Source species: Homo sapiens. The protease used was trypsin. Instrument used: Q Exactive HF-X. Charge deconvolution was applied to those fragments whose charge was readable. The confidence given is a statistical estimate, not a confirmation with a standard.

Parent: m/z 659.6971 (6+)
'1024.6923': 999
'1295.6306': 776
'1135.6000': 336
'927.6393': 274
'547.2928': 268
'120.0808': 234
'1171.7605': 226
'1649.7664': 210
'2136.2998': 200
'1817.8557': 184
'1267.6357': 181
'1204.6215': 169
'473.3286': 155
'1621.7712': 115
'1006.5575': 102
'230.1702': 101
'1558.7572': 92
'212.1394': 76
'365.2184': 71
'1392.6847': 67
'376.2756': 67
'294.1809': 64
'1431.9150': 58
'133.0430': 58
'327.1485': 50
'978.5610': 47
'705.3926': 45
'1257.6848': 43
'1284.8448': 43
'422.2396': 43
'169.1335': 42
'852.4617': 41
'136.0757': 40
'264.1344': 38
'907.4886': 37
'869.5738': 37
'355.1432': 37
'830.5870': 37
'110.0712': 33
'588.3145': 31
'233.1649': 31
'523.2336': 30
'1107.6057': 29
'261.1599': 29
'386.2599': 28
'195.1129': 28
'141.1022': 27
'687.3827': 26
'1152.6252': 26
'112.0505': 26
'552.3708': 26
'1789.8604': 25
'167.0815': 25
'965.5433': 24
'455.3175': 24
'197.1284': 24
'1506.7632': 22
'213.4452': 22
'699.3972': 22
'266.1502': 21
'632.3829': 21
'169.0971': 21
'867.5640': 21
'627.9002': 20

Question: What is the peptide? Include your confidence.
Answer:
1. (+229.16)-K(+229.16)C(+57.02)C(+57.02)VEC(+57.02)PPC(+57.02)PAPPVAGPSVFLFPPK(+229.16)PK(+229.16) (prob. 0.99)

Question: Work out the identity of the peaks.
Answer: 1024.6923 (y5), 1295.6306 (b6), 1135.6000 (b5), 927.6393 (y4), 120.0808 (F immonium), 1171.7605 (y6), 1649.7664 (b9), 2136.2998 (y16), 1817.8557 (b11), 1267.6357 (a6), 473.3286 (y2), 1621.7712 (a9), 1006.5575 (b4), 230.1702 (tag ion), 365.2184 (int(APPV)), 1392.6847 (b7), 376.2756 (y1), 294.1809 (int(PPV)), 1431.9150 (y8), 133.0430 (C(cam) immonium), 978.5610 (a4), 1284.8448 (y7), 422.2396 (int(PPVAG)), 169.1335 (int(PV-CO)), 907.4886 (b3), 355.1432 (int(C(+57.02)PP)), 830.5870 (y3), 233.1649 (int(FL-CO)), 523.2336 (int(PPC(+57.02)PA)), 1107.6057 (a5), 261.1599 (int(FL)), 195.1129 (int(PP)), 141.1022 (int(PA-CO)), 552.3708 (int(PPK(+229.16))), 1789.8604 (a11), 455.3175 (y2-H2O), 197.1284 (int(PV)), 266.1502 (int(PAP)), 169.0971 (int(PA))

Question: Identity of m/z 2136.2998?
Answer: The peak at m/z 2136.2998 is assigned to y16, which represents the last 16 residues (PPVAGPSVFLFPPKPK), charge 1+.

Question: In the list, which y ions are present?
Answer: y1, y2, y3, y4, y5, y6, y7, y8 and y16.

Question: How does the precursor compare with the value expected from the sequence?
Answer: The theoretical m/z is 659.6975, which gives an error of -0.5 ppm.

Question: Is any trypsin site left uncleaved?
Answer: Yes, 1; the enzyme did not cut after K1.